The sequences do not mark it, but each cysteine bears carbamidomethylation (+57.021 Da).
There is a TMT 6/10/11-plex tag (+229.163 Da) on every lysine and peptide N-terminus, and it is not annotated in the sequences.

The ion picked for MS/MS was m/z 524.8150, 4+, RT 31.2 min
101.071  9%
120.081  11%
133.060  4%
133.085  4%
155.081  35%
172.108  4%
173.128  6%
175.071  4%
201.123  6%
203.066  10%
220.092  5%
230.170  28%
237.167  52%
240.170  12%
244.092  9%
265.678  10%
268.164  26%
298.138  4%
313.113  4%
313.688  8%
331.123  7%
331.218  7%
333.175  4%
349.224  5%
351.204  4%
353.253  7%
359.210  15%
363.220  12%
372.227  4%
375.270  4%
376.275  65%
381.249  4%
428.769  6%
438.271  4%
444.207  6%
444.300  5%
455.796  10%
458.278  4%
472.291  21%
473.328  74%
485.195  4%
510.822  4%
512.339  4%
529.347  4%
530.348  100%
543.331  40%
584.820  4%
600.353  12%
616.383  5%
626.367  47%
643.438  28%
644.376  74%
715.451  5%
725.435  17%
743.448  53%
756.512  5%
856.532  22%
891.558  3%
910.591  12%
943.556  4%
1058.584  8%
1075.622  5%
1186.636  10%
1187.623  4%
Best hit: ELATVLSDQPGLLGPK
Posterior probability: 99%
PTMs: only the fixed ones
Formula: C89[13C]8H164N20[15N]2O28
Monoisotopic mass: 2095.2295 Da
Explained intensity: 86%
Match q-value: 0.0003
Protein's organism: Gallus gallus
Neutral mass: 2095.231 Da
Assignments:
* 101.071 = immonium Q
* 155.081 = int(PG)
* 173.128 = int(TV-CO)
* 175.071 = int(SD-CO)
* 201.123 = int(TV)
* 203.066 = int(SD)
* 230.170 = tag ion
* 237.167 = y2++
* 244.092 = int(DQ)
* 265.678 = y3++
* 268.164 = int(PGL)
* 313.113 = int(SDQ-H2O)
* 331.123 = int(SDQ)
* 331.218 = a1
* 359.210 = b1
* 376.275 = y1
* 381.249 = int(PGLL)
* 438.271 = int(PGLLG)
* 444.207 = int(LSDQ)
* 444.300 = a2
* 455.796 = y7++
* 472.291 = b2
* 473.328 = y2
* 512.339 = y3-H2O
* 530.348 = y3
* 543.331 = b3
* 616.383 = a4
* 626.367 = b4-H2O
* 643.438 = y4
* 644.376 = b4
* 715.451 = a5
* 725.435 = b5-H2O
* 743.448 = b5
* 756.512 = y5
* 856.532 = b6
* 910.591 = y7
* 943.556 = b7
* 1058.584 = b8
* 1186.636 = b9

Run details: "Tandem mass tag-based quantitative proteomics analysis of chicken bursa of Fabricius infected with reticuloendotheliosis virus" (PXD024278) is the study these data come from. The specimen is from Gallus gallus. Recorded for this sample: strain: specific-pathogen-free chicken; material: bursa of Fabricius; fraction: 5. For digestion, trypsin was used. Spectra from Q Exactive Plus, fragmentation method HCD.